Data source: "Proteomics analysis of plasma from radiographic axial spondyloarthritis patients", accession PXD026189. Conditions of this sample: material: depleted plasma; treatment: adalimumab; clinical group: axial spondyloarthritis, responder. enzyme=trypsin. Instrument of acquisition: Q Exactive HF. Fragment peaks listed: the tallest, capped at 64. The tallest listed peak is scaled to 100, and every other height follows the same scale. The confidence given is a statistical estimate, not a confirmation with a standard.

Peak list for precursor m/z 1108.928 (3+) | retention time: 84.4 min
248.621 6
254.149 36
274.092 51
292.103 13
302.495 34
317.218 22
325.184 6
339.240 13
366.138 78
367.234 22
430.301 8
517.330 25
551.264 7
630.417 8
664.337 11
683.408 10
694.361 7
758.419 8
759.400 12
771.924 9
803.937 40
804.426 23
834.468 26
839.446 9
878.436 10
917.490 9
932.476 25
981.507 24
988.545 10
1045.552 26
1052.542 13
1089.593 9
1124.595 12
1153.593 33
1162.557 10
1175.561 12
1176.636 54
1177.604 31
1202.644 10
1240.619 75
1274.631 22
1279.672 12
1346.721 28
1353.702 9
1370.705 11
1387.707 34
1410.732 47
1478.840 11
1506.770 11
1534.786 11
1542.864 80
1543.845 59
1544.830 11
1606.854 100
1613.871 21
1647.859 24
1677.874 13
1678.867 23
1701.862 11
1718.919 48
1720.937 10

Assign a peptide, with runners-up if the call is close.
VLKDQVNTFDNIFIAPVGISTAM[Oxidation]GM[Oxidation]ISLGLK (high)

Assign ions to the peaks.
254.149 internal PVG, 317.218 y_3, 325.184 internal APVG, 367.234 internal PVGI, 430.301 y_4, 517.330 y_5, 630.417 y_6, 683.408 b_6, 694.361 b_12²⁺, 771.924 y_16-CH4SO²⁺, 803.937 y_16²⁺, 834.468 y_8, 839.446 y_17²⁺, 981.507 y_9, 988.545 y_10-CH4SO, 1045.552 b_9, 1052.542 y_10, 1089.593 y_11-CH4SO, 1153.593 y_11, 1240.619 y_12, 1274.631 b_11, 1353.702 y_13, 1370.705 b_12-NH3, 1387.707 b_12, 1410.732 y_14, 1534.786 b_13, 1606.854 y_16, 1647.859 b_14, 1677.874 y_17, 1678.867 y_17 isotope, 1701.862 b_15-NH3, 1718.919 b_15